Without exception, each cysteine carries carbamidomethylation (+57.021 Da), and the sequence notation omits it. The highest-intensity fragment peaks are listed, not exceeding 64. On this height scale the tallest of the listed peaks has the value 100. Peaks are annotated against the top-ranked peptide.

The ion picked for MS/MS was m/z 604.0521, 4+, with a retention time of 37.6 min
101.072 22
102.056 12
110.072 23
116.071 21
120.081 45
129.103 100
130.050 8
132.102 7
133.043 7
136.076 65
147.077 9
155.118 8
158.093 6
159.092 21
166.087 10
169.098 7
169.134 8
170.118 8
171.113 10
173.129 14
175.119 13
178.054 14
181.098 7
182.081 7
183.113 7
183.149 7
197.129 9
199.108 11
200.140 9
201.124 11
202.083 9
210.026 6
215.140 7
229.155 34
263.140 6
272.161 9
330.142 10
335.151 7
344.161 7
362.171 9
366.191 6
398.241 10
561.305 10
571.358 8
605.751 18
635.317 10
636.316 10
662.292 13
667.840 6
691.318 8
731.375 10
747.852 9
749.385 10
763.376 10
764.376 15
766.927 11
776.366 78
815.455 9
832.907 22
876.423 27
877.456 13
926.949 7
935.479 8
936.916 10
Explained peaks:
m/z 132.102: y1 +L
m/z 229.155: y2 +P
m/z 667.840: y11++
m/z 747.852: y12++ +C
m/z 776.366: y13++ +G
m/z 832.907: y14++ +L
m/z 876.423: y15++ +S
m/z 926.949: y16++ +T
m/z 200.140: b2 +KA
m/z 398.241: b4 +PT
m/z 561.305: b5 +Y
m/z 749.385: b7 +TS
m/z 691.318: b18+++
m/z 183.113: b2-NH3
m/z 731.375: b7-H2O
m/z 366.191: b7-H2O++
m/z 344.161: int(PTY-H2O)
m/z 362.171: int(PTY)
m/z 102.056: E immonium
m/z 133.043: C(cam) immonium
m/z 136.076: Y immonium
Assignment: KAPTYTSLGCYRDTGERDLPL [99%]
Elemental formula: C104H165N29O35S
Theoretical neutral mass: 2412.1744 Da
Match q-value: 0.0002
Protein's organism: Macrostomum lignano
Neutral mass: 2412.179 Da
Order taken from the database: K1-A2, P3-T4, Y11-D18

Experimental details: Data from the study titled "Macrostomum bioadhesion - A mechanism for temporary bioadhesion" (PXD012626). Species of origin: Macrostomum lignano. Proteolysis: Lys-N. The spectra come from Q Exactive, and fragmentation was by HCD.